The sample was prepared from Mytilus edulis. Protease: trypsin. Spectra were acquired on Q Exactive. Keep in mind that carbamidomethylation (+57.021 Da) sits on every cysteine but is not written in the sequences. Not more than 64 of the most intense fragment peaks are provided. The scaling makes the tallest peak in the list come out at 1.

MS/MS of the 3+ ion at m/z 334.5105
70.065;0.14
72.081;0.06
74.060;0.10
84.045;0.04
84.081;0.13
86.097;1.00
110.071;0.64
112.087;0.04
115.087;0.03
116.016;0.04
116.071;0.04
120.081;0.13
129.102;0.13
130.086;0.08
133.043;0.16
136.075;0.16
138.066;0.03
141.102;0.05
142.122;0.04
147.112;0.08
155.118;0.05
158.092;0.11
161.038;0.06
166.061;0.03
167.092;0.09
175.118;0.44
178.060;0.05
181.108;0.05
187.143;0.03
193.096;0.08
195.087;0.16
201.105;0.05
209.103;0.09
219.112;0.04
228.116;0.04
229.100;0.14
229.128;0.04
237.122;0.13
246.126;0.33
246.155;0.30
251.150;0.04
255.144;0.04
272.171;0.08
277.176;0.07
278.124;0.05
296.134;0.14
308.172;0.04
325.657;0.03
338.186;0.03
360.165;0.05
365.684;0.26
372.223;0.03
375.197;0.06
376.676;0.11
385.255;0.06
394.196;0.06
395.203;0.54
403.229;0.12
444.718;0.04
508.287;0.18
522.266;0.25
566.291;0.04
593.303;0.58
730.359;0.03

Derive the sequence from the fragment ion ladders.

The precursor ion at m/z 334.5105 carries charge 3+, so its neutral mass is 1000.510 Da.

y ladder (C-terminus first), start = water + proton (19.018):
y1 175.118: +156.100 = R
y2 246.155: +71.037 = A
y3 375.197: +129.042 = E
y4 522.266: +147.069 = F
y5 593.303: +71.037 = A
y6 730.359: +137.056 = H
From the end of the y ladder to the whole peptide (MH+): 271.16 = an unread stretch

That gives <gap 271.16>HAFEAR; these steps do not settle the rest.

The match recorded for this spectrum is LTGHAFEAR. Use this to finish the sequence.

Gap 271.16 -> LTG (271.153)
Peptide mass: 1000.509 Da (calculated).

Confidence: confident
Assignments: 86.097: imm. L/I, 110.071: imm. H, 593.303: y5, 175.118: y1, 246.155: y2, 365.684: y6(2+), 522.266: y4, 195.087: GH internal, 296.134: TGH internal, 120.081: imm. F, 158.092: y1-17, 74.060: imm. T, 209.103: HA internal, 167.092: GH-28 internal, 394.196: y7(2+), 375.197: y3, 278.124: TGH-18 internal, 181.108: HA-28 internal, 444.718: y8(2+), 112.087: imm. R-17, 229.128: y2-17, 84.045: imm. E-18, 219.112: AF internal, 187.143: a2, 730.359: y6